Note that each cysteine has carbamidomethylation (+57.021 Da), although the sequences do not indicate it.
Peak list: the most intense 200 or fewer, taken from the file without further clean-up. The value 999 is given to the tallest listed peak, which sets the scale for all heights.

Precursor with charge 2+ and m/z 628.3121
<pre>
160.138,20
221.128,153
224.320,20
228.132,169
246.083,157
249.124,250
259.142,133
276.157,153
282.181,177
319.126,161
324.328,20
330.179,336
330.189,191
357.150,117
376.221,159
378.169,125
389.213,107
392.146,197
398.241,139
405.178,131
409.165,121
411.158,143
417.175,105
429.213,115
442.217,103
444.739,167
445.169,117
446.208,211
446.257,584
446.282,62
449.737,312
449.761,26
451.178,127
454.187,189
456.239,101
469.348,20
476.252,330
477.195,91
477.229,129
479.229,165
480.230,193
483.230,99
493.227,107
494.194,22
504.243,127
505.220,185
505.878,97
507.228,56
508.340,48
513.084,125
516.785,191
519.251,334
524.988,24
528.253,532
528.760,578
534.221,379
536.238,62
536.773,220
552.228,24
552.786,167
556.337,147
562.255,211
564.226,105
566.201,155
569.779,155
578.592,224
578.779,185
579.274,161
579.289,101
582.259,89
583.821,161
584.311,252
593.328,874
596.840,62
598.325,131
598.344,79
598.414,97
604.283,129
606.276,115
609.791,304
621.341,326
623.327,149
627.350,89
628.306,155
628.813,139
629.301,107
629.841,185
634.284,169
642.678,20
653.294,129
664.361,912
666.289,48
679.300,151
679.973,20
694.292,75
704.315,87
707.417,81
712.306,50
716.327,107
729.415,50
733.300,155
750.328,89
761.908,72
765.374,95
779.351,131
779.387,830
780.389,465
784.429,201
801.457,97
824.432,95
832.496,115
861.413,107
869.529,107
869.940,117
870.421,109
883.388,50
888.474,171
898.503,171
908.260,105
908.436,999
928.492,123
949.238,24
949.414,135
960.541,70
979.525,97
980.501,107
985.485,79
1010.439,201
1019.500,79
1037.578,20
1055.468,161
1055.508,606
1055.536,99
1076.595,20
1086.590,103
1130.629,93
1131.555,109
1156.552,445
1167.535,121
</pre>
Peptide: VTFEDAFAVEK [99%]
Formula: C58H86N12O19; Calculated mass: 1254.6132 Da; Mass error: -2.8 ppm; Share of listed intensity explained: 34%; Observed mass: 1254.610 Da; Order not fixed by the main ion series: A8-V9, E10-K11
Marked peaks: 276.16 (y2), 330.18 (b3-H2O), 392.15 (int FED), 405.18 (int DAFA), 446.21 (y8-NH3++), 446.26 (y4), 477.23 (b4), 519.25 (y9-H2O++), 528.25 (y9++), 569.78 (y10-H2O++), 578.78 (y10++), 593.33 (y5), 664.36 (y6), 779.39 (y7), 780.39 (y7 M+1), 908.44 (y8), 1055.51 (y9), 1156.55 (y10)

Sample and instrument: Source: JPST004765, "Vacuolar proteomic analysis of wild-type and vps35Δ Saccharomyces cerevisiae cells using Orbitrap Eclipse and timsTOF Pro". The sample is from Saccharomyces cerevisiae. Experimental condition: strain: BY4741; material: isolated vacuoles; genotype: wild type; time: stationary phase. Digestion was done with trypsin.